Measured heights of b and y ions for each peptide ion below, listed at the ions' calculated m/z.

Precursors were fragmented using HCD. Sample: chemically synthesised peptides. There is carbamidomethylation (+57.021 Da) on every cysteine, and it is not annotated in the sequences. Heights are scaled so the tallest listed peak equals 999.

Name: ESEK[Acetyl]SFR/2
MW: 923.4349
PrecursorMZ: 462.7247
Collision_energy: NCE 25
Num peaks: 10
175.12 120 y1
217.08 50 b2
290.17 110 y4 2+
322.19 260 y2
354.69 100 y5 2+
398.20 80 y6 2+
409.22 999 y3
579.32 330 y4
708.37 170 y5
795.40 50 y6

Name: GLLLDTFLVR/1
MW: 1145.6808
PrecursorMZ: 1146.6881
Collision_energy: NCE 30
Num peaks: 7
175.12 320 y1
274.19 60 y2
387.27 50 y3
534.34 999 y4
613.36 70 b6
760.42 110 b7
873.51 100 b8

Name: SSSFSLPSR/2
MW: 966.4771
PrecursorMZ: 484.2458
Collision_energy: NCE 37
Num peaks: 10
175.07 180 b2
175.12 190 y1
262.10 30 b3
262.15 30 y2
359.20 749 y3
472.29 270 y4
559.32 999 y5
706.39 350 y6
793.42 380 y7
880.45 30 y8

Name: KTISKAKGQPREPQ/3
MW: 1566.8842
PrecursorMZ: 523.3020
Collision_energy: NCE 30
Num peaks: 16
147.08 90 y1
230.15 40 b2
244.13 80 y2
313.67 30 y5 2+
379.25 30 b7 2+
505.77 40 y9 2+
569.82 50 y10 2+
613.34 300 y11 2+
626.33 330 y5
629.40 40 b6
662.89 50 b12 2+
669.88 470 y12 2+
720.40 999 y13 2+
811.41 220 y7
939.50 60 y8
1010.54 50 y9

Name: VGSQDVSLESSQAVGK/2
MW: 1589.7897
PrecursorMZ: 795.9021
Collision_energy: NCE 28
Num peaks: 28
147.11 30 y1
157.10 70 b2
204.13 340 y2
244.13 40 b3
303.20 130 y3
372.19 60 b4
374.24 120 y4
487.21 260 b5
502.30 40 y5
586.28 80 b6
589.33 100 y6
673.32 30 b7
674.34 20 y13 2+
676.36 270 y7
746.37 20 y15 2+
786.40 30 b8
805.41 360 y8
915.44 30 b9
918.49 270 y9
1005.52 999 y10
1104.59 240 y11
1217.56 10 b12
1219.62 310 y12
1288.60 40 b13
1347.68 20 y13
1387.67 30 b14
1434.71 10 y14
1491.73 30 y15

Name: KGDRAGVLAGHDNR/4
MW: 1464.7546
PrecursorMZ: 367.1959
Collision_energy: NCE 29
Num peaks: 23
175.12 140 y1
264.65 80 b5 2+
271.13 410 y4 2+
289.16 410 y2
294.49 10 y8 3+
299.64 200 y5 2+
301.15 30 b3
335.16 180 y6 2+
342.69 30 b7 2+
389.21 150 y11 3+
391.70 80 y7 2+
393.21 20 b12 3+
399.24 40 b8 2+
404.19 370 y3
427.55 70 y12 3+
446.56 999 y13 3+
463.26 50 b10 2+
469.74 20 y9 2+
505.26 30 y10 2+
528.29 40 b5
541.25 110 y4
598.27 280 y5
669.31 150 y6

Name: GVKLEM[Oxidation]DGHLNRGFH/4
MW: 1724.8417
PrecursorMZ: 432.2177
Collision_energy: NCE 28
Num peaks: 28
156.08 371 y1
157.10 154 b2
264.16 26 b5 2+
285.19 13 b3
294.16 77 y7 3+
313.16 448 y8 3+
315.66 38 y5 2+
351.51 26 y9 3+
360.17 26 y3
372.20 243 y6 2+
395.19 13 b7 2+
398.28 90 b4
400.52 51 y10 3+
423.70 77 b8 2+
440.73 205 y7 2+
443.53 38 y11 3+
469.24 346 y8 2+
481.23 282 y12 3+
523.92 999 y13 3+
524.26 884 b14 3+
526.75 320 y9 2+
527.32 77 b5
600.27 205 y10 2+
630.31 128 y5
664.79 243 y11 2+
721.34 154 y12 2+
743.39 90 y6
789.38 38 b7

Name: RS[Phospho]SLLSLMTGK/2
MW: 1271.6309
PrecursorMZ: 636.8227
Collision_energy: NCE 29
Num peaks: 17
147.11 230 y1
204.13 549 y2
305.18 809 y3
324.11 180 b2
436.22 270 y4
524.22 80 b4
535.26 60 b9 2+
549.31 110 y5
636.34 999 y6
724.34 90 b6
749.42 90 y7
837.42 170 b7
862.51 50 y8
949.54 190 y9
968.46 390 b8
1069.51 80 b9
1126.53 110 b10

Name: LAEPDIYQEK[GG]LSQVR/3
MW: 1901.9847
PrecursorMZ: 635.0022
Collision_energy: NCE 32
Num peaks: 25
175.12 230 y1
185.13 999 b2
274.19 170 y2
314.17 180 b3
402.25 190 y3
422.75 70 y6 2+
487.27 40 y7 2+
489.28 789 y4
526.25 50 b5
551.30 30 y8 2+
602.36 739 y5
632.84 190 y9 2+
639.33 60 b6
689.38 80 y10 2+
746.89 60 y11 2+
795.42 899 y12 2+
802.40 30 b7
844.50 420 y6
859.94 30 y13 2+
895.46 40 y14 2+
973.54 619 y7
1101.60 629 y8
1264.66 579 y9
1377.75 50 y10
1492.78 40 y11

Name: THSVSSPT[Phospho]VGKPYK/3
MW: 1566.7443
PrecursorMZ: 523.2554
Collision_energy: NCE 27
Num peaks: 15
147.11 200 y1
239.11 999 b2
326.15 130 b3
346.21 150 y6 2+
407.23 290 y3
425.21 90 b4
512.25 100 b5
528.76 60 y9 2+
572.28 80 y10 2+
581.27 330 b11 2+
592.35 639 y5
599.28 380 b6
665.33 260 y12 2+
691.41 170 y6
1143.54 50 y10